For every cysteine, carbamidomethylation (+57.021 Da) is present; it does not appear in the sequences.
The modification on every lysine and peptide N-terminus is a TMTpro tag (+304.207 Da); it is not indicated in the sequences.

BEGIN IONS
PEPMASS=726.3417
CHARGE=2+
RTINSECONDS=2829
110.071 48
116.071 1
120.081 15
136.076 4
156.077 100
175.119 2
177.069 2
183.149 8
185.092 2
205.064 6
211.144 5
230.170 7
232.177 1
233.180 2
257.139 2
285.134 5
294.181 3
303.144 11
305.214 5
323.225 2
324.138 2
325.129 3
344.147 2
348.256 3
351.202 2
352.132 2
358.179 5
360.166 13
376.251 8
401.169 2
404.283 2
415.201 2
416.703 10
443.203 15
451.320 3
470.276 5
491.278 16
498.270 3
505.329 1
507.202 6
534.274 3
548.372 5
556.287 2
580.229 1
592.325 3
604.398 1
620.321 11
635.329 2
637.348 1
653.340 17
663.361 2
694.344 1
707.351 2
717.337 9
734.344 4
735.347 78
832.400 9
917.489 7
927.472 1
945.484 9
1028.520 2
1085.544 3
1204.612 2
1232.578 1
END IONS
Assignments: 156.08 -> y1 +H, 303.14 -> y2 +F, 360.17 -> y3 +G, 507.20 -> y4 +M[Oxidation], 717.34 -> y6 +PI, 376.25 -> b1 +A, 491.28 -> b2 +D, 620.32 -> b3 +E, 735.35 -> b4 +D, 832.40 -> b5 +P, 945.48 -> b6 +I, 285.13 -> y2-H2O, 443.20 -> y4-CH4SO, 556.29 -> y5-CH4SO, 653.34 -> y6-CH4SO, 927.47 -> b6-H2O, 1028.52 -> b7-CH4SO, 1085.54 -> b8-CH4SO, 348.26 -> a1, 592.33 -> a3, 707.35 -> a4, 917.49 -> a6, 694.34 -> parent-CH4SO^2+, 177.07 -> internal-M[Oxidation]G-CO, 183.15 -> internal-PI-CO, 205.06 -> internal-M[Oxidation]G, 211.14 -> internal-PI, 352.13 -> internal-M[Oxidation]GF, 358.18 -> internal-PIM[Oxidation], 415.20 -> internal-PIM[Oxidation]G, 110.07 -> imm H, 120.08 -> imm F, 305.21 -> cleaved tag
Suggested sequence: ADEDPIM[Oxidation]GFH (99%)
Mods: oxidation on M7
Elemental formula: C57[13C]7H95N13[15N]2O21S
Intensity explained: 84%
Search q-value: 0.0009
Protein: Nuclear transport factor 2 (NUTF2, P61970)
Precursor neutral mass: 1450.669 Da
Specificity: one end was not made by the enzyme

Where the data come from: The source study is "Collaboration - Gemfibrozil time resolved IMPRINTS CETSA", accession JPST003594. The sample was sourced from Homo sapiens. Recorded for this sample: strain: PC3; fraction: 18. Proteolysis: trypsin. MS2 spectra: HCD, acquired on Q Exactive.